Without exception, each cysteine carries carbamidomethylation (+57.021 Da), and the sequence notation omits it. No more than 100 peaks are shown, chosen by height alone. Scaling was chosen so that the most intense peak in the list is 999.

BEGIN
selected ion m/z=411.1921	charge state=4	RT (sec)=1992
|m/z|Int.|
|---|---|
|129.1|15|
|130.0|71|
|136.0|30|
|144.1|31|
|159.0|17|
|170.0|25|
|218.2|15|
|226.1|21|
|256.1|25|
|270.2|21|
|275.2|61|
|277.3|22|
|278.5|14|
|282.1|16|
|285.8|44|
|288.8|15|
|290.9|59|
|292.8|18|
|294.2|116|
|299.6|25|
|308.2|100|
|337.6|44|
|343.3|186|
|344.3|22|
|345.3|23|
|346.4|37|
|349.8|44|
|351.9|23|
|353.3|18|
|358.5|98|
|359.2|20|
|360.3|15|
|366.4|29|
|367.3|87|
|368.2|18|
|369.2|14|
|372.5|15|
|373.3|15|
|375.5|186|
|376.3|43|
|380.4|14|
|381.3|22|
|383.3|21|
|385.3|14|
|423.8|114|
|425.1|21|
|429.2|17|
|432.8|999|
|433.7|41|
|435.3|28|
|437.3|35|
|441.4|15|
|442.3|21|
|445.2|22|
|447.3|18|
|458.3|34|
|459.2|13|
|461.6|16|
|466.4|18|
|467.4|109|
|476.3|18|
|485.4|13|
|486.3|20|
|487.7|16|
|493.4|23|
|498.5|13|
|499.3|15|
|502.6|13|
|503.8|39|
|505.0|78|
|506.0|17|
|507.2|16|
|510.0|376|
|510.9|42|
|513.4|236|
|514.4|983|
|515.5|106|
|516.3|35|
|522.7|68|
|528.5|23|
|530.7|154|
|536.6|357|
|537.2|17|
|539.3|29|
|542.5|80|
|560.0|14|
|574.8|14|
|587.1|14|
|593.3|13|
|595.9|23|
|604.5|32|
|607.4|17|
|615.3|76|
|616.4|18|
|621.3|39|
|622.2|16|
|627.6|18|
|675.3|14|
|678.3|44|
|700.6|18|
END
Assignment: NKWWYDKGECGAK
Assignment confidence: 99%
PTMs: only the fixed ones
Formula: C74H104N20O21S
Precursor error: -0.8 ppm
Backbone bonds with an ion: 8 of 12
Precursor neutral mass: 1640.739 Da
Peak labels:
275.2  y3
435.3  y4
621.3  y6
375.5  y7^2
432.8  y8^2
514.4  y9^2
343.3  y9^3
467.4  y11^3
510.0  y12^3
615.3  b4
308.2  b4^2
423.8  y8-18^2
530.7  b8-18^2
136.0  Y immonium
616.4  b4 isotope
622.2  y6 isotope

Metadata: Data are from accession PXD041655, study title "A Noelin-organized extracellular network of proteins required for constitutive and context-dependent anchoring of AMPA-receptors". Species listed for the study: Mus musculus and Rattus norvegicus. Recorded for this sample: method: Orbitrap Elite, nanoLC-MS/MS, CID top-10, positive; genotype: wild type; treatment: affinity purification with anti-GluA1-4 antibody mix. The peptides result from digestion with trypsin. Fragmentation used: CID. Low-resolution MS/MS; allow 0.5 m/z on fragment masses.